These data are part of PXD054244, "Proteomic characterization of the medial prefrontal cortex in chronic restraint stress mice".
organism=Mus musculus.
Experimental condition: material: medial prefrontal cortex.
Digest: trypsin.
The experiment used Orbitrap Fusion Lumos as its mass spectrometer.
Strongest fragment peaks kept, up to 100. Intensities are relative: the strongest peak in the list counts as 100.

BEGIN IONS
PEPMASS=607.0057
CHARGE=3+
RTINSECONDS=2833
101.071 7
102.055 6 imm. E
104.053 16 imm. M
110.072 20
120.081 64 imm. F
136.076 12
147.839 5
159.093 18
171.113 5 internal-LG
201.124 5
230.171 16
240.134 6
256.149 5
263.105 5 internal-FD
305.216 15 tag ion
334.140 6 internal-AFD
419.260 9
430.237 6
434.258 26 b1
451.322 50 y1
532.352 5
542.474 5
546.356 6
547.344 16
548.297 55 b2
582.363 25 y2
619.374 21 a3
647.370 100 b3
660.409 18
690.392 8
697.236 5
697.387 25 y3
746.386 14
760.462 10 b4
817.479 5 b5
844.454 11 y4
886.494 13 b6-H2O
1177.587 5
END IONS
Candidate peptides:
- [+304.2071]-ENVLGSAFDMK[+304.2071] (confidence 0.99)
Elemental formula: C68[13C]14H133N15[15N]4O24S; Monoisotopic mass: 1817.9843 Da; Precursor mass error: +6.0 ppm; Bond coverage: 9 of 10; Protein's organism: Mus musculus; Stretches of unproven order: S6-A7